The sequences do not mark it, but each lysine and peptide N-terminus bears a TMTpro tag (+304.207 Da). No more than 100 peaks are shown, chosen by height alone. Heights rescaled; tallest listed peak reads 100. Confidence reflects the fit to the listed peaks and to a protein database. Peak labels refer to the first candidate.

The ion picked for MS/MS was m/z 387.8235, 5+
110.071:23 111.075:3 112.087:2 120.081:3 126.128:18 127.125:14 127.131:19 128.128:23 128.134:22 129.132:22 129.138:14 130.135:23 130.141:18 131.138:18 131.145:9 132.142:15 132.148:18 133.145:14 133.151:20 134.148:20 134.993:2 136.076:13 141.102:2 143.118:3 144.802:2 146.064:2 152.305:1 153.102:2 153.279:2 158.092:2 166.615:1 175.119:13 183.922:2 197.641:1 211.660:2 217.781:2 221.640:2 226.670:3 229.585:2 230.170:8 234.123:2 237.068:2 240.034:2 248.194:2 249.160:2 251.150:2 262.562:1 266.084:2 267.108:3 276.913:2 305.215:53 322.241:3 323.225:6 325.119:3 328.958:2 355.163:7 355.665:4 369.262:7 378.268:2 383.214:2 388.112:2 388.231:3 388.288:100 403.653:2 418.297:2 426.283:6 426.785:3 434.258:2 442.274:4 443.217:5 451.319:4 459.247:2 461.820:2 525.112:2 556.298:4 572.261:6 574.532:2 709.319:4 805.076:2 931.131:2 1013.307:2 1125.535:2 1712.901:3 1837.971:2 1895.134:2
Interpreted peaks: 110.07 immonium H, 111.08 immonium H M+1, 112.09 immonium R-NH3, 126.13 reporter, 127.13 reporter, 127.13 reporter, 128.13 reporter, 128.13 reporter, 129.13 reporter, 129.14 reporter, 130.14 reporter, 130.14 reporter, 131.14 reporter, 131.15 reporter, 132.14 reporter, 132.15 reporter, 133.15 reporter, 133.15 reporter, 134.15 reporter, 136.08 immonium Y, 158.09 y1-NH3+, 175.12 y1+, 305.22 cleaved tag, 355.16 y5++, 355.67 y5++ M+1, 369.26 b1++, 426.28 b2++, 426.79 b2++ M+1, 443.22 y3+, 572.26 y4+, 709.32 y5+
Best hit: KNVYLHEMHR
Posterior probability: 99%
Formula: C74[13C]14H141N21[15N]4O21S; Calculated monoisotopic mass: 1934.0806 Da; Mass error: +0.3 ppm; Share of listed intensity explained: 66%; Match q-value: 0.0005; Order not fixed by the main ion series: V3-L5, M8-H9

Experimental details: The origin of the sample is Homo sapiens. Conditions of this sample: strain: LNCaP; material: nuclear lysate. Digestion of the proteins employed trypsin. The instrument in this experiment was Orbitrap Exploris 480; ions were fragmented by HCD.